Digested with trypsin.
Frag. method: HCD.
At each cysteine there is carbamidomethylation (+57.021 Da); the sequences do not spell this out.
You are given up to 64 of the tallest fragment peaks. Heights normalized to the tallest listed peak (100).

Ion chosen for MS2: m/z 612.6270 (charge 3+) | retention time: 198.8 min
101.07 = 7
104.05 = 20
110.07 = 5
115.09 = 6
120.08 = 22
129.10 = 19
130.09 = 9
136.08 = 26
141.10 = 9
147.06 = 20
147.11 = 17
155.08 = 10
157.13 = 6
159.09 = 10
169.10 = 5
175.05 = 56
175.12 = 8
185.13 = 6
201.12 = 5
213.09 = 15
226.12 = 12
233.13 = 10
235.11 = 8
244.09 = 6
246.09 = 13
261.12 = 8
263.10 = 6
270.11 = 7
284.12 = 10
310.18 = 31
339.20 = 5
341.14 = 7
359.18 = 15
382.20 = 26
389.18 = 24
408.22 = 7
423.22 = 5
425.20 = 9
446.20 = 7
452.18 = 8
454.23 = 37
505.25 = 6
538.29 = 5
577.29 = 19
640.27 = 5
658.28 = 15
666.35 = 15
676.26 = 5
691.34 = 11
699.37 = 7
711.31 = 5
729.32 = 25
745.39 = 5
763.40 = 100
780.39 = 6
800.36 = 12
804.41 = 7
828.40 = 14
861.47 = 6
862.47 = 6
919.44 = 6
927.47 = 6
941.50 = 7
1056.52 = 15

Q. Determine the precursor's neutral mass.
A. M = (m/z − 1.00728) × 3 = 1834.859 Da.

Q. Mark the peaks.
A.
m/z 147.11: y1
m/z 310.18: y2
m/z 425.20: y3
m/z 538.29: y4
m/z 666.35: y6
m/z 763.40: y7
m/z 382.20: y7 2+
m/z 862.47: y8
m/z 175.05: b1
m/z 246.09: b2
m/z 129.10: y1-H2O
m/z 130.09: y1-NH3
m/z 745.39: y7-H2O
m/z 423.22: y8-NH3 2+
m/z 147.06: a1
m/z 141.10: internal AP-CO
m/z 155.08: internal GP
m/z 157.13: internal AL-CO
m/z 169.10: internal AP
m/z 185.13: internal AL
m/z 213.09: internal PD
m/z 226.12: internal PGA
m/z 233.13: internal PY-CO
m/z 261.12: internal PY
m/z 270.11: internal GPD
m/z 284.12: internal PDA
m/z 339.20: internal PGAL
m/z 341.14: internal GPDA
m/z 389.18: internal PYQ
m/z 446.20: internal PYQG
m/z 454.23: internal PGALD
m/z 658.28: internal PYQGPD
m/z 101.07: Q immonium
m/z 104.05: M immonium
m/z 136.08: Y immonium

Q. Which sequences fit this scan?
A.
* [Carbamyl]-MAPYQGPDAVPGALDYK (prob. 0.99)

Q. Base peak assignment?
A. The m/z 763.40 peak is y7, meaning the last 7 residues (PGALDYK), charge 1+.

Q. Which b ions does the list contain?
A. b1 and b2.

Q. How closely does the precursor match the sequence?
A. The calculated value is m/z 612.6259, and the resulting error is +1.7 ppm.

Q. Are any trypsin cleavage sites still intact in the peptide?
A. Missed cleavages: none.